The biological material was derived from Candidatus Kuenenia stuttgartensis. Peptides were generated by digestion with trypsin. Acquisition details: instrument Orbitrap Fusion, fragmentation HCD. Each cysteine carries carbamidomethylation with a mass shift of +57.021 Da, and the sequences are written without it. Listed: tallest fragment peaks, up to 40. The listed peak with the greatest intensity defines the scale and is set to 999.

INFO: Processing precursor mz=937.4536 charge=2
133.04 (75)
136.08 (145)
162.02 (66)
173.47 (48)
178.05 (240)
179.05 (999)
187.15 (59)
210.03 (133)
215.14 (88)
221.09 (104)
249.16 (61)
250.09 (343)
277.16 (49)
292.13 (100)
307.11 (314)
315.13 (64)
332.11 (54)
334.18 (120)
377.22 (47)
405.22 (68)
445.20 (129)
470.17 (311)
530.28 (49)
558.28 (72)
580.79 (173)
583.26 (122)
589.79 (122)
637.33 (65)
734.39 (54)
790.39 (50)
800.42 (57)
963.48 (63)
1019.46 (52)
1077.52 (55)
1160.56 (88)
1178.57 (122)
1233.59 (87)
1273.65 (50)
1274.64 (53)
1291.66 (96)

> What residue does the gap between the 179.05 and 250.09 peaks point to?
Peak-to-peak difference 71.04; matches alanine (A), residue mass 71.04.

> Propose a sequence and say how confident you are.
ITDDLKNYNTILYGAC (0.99)

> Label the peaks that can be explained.
  133.04 imm(C(cam))
  136.08 imm(Y)
  179.05 y1
  187.15 a2
  215.14 b2
  221.09 internal-YG
  249.16 internal-LY-28
  250.09 y2
  277.16 internal-LY
  292.13 internal-YGA
  307.11 y3
  332.11 internal-TDD
  334.18 internal-LYG
  405.22 internal-LYGA
  445.20 b4
  470.17 y4
  530.28 a5
  558.28 b5
  580.79 b10-18^2
  583.26 y5
  589.79 b10^2
  637.33 b11-18^2
  800.42 b7
  963.48 b8
  1077.52 b9
  1160.56 b10-18
  1178.57 b10
  1273.65 b11-18
  1274.64 b11-17
  1291.66 b11

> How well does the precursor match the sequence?
From the calculated m/z, 937.4537, an error of -0.1 ppm follows.

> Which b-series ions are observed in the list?
b2, b4, b5, b7, b8, b9, b10 and b11.